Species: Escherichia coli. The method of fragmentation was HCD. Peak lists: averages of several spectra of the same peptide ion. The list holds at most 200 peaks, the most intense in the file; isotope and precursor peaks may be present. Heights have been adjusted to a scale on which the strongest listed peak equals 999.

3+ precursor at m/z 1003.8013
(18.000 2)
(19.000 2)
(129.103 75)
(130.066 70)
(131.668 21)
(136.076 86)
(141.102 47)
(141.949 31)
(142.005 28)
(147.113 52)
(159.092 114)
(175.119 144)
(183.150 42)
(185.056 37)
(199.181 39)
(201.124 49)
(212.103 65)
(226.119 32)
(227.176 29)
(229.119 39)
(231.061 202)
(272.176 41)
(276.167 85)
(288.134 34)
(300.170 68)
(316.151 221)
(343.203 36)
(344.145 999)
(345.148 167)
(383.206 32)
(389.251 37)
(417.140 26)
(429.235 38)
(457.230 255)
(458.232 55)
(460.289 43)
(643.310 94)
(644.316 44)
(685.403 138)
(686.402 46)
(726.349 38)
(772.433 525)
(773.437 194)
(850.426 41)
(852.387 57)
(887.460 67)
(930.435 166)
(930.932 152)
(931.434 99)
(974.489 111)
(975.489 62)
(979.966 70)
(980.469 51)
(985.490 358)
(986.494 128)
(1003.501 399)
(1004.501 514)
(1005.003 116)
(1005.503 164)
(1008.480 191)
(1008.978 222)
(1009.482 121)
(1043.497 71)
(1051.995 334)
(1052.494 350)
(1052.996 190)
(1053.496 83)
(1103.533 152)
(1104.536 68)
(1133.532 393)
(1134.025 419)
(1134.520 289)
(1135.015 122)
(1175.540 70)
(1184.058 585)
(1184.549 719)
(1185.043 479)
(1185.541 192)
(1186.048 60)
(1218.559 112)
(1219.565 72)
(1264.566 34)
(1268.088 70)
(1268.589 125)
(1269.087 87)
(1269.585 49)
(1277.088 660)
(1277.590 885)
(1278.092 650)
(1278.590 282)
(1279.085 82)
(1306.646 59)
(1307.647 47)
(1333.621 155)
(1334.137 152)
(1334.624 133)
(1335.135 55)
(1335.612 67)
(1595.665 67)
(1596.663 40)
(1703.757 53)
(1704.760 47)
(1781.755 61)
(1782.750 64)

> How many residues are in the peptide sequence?
26 residues long.

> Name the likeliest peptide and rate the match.
DDIIWTYSGVRPLC[Carbamidomethyl]DDESDSPQAITR
Match probability: 99%

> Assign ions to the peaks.
ion	m/z
b3	344.15
y22++ M+1	1277.59
y21++ M+1	1184.55
y22++	1277.09
y22++ M+2	1278.09
y21++	1184.06
y7	772.43
y21++ M+2	1185.04
y20++ M+1	1134.03
y20++	1133.53
y19++ M+1	1052.49
y19++	1052.00
y20++ M+2	1134.52
y22++ M+3	1278.59
b4	457.23
y18++ M+1	1008.98
a3	316.15
b2	231.06
y7 M+1	773.44
y21++ M+3	1185.54
y18++	1008.48
y19++ M+2	1053.00
b3 M+1	345.15
y16++	930.44
y10	1103.53
y16++ M+1	930.93
y1	175.12
y6	685.40
y22-H2O++ M+1	1268.59
y20++ M+3	1135.02
y18++ M+2	1009.48
Imm-W	159.09
y11	1218.56
y9	974.49
y16++ M+2	931.43
b5	643.31
y22-H2O++ M+2	1269.09
Imm-Y	136.08
y2	276.17
y19++ M+3	1053.50
y11 M+1	1219.57
y17++	979.97
y21-NH3++	1175.54
y22-H2O++	1268.09
internal IW	300.17
y10 M+1	1104.54
y8	887.46
y9 M+1	975.49
b11	1306.65
y15++	852.39
b4 M+1	458.23
y15	1703.76
y17++ M+1	980.47
internal DI-CO	201.12
y22-H2O++ M+3	1269.59
y15 M+1	1704.76
b11 M+1	1307.65
y6 M+1	686.40
b5 M+1	644.32
y4	460.29
internal IW-CO	272.18
internal II-CO	199.18
internal DI	229.12
b6-H2O	726.35
a4	429.24
y3	389.25
y6++	343.20
internal WT	288.13
internal PQ	226.12
internal II	227.18

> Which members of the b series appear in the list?
b2, b3, b4, b5 and b11.

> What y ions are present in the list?
y1, y2, y3, y4, y6, y7, y8, y9, y10, y11, y15, y16, y17, y18, y19, y20, y21 and y22.

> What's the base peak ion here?
Ion: b3. m/z: 344.145. Corresponds to the first 3 residues (DDI), charge 1+.